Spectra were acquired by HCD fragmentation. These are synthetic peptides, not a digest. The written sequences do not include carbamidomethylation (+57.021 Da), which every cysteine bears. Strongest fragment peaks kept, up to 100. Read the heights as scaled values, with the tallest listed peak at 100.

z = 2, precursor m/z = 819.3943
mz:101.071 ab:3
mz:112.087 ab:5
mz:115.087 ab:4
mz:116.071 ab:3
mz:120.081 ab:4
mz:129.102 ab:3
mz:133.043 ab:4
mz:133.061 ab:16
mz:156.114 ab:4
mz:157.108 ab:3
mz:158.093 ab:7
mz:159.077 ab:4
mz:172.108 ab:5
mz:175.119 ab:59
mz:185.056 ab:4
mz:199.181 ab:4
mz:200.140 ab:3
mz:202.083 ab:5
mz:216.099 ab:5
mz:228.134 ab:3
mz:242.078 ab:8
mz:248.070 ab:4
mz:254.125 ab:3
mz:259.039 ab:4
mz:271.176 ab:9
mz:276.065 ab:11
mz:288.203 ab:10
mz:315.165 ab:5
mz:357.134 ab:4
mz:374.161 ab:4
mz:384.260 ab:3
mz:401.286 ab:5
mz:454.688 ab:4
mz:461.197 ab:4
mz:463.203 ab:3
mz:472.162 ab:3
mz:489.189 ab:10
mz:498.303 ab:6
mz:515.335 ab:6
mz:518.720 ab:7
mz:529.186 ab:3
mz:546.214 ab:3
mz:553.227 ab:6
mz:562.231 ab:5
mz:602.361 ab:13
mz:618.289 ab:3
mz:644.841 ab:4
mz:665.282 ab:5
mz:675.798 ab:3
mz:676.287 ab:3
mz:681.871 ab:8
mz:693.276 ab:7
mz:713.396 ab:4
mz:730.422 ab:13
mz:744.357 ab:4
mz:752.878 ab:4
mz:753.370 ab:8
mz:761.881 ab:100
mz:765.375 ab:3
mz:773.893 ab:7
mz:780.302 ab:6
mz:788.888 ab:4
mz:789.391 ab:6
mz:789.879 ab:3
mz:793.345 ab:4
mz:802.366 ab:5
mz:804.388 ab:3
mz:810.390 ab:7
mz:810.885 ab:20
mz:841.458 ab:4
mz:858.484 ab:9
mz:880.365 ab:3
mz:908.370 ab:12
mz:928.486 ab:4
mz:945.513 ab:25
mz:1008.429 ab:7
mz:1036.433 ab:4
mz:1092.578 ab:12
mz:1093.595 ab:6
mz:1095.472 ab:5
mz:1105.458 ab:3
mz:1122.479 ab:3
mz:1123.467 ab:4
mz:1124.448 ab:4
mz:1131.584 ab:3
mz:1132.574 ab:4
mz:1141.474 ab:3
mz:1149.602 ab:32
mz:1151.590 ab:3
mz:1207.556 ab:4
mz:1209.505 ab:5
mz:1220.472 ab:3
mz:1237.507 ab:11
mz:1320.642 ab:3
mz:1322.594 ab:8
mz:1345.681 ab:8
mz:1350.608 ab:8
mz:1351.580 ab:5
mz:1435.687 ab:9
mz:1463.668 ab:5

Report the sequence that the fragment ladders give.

For the precursor at m/z 819.3943 in charge state 2+, the neutral mass is 1636.774 Da.

y series from the C-terminal end, starting value H2O + H+ (19.018):
y1 175.119: +156.101 = R
y2 288.203: +113.084 = L/I
y3 401.286: +113.083 = L/I
y4 515.335: +114.049 = N
y5 602.361: +87.026 = S
y6 730.422: +128.061 = Q
y7 858.484: +128.062 = Q
y8 945.513: +87.029 = S
y9 1092.578: +147.065 = F
y10 1149.602: +57.024 = G
The gap from the last y ion to the whole peptide (MH+) is 488.18, which corresponds to an unresolved gap

b series, N-terminal end first, starting from the mass of a proton (1.007):
b2 276.065: +275.058 = a gap consistent with C(+57.02) + D
b4 489.189: +213.124 = a gap consistent with G + R, or N + V
b5 546.214: +57.025 = G
b6 693.276: +147.062 = F
b7 780.302: +87.026 = S
b8 908.370: +128.068 = Q
b9 1036.433: +128.063 = Q
b10 1123.467: +87.034 = S
b11 1237.507: +114.040 = N
b12 1350.608: +113.101 = L/I
From the last b ion up to MH+ less water: 269.16 = an unresolved gap

These steps get as far as [275.058 Da][213.124 Da]GFSQQSNLLR, leaving the gaps open. I and L are not distinguished.

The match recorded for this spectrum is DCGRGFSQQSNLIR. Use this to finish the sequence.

DC[Carbamidomethyl] accounts for the 275.058 gap (calc. 275.058).
GR accounts for the 213.124 gap (calc. 213.123).
Total: 1636.774 Da calculated, 1636.774 Da from the precursor.

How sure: very strong
Matched peaks:
* 101.071 = Q immonium
* 112.087 = R-NH3 immonium
* 120.081 = F immonium
* 133.043 = C(cam) immonium
* 157.108 = y(1)-H2O
* 158.093 = y(1)-NH3
* 175.119 = y(1)
* 200.140 = internal NL-CO
* 202.083 = internal SN
* 216.099 = internal SQ
* 228.134 = internal NL
* 248.070 = a(2)
* 271.176 = y(2)-NH3
* 276.065 = b(2)
* 288.203 = y(2)
* 315.165 = internal SNL
* 374.161 = internal CGR
* 384.260 = y(3)-NH3
* 401.286 = y(3)
* 454.688 = b(8)++
* 472.162 = b(4)-NH3
* 489.189 = b(4)
* 498.303 = y(4)-NH3
* 515.335 = y(4)
* 518.720 = b(9)++
* 529.186 = b(5)-NH3
* 546.214 = b(5)
* 553.227 = b(10)-H2O++
* 562.231 = b(10)++
* 602.361 = y(5)
* 644.841 = y(11)-NH3++
* 665.282 = a(6)
* 675.798 = b(12)++
* 681.871 = y(12)++
* 693.276 = b(6)
* 713.396 = y(6)-NH3
* 730.422 = y(6)
* 752.878 = y(13)-H2O++
* 753.370 = y(13)-NH3++
* 761.881 = y(13)++
* 780.302 = b(7)
* 810.390 = p-H2O++
* 810.885 = p-NH3++
* 841.458 = y(7)-NH3
* 858.484 = y(7)
* 908.370 = b(8)
* 928.486 = y(8)-NH3
* 945.513 = y(8)
* 1008.429 = a(9)
* 1036.433 = b(9)
* 1092.578 = y(9)
* 1095.472 = a(10)
* 1105.458 = b(10)-H2O
* 1123.467 = b(10)
* 1131.584 = y(10)-H2O
* 1132.574 = y(10)-NH3
* 1149.602 = y(10)
* 1209.505 = a(11)
* 1220.472 = b(11)-NH3
* 1237.507 = b(11)
* 1322.594 = a(12)
* 1345.681 = y(12)-NH3
* 1350.608 = b(12)
* 1463.668 = b(13)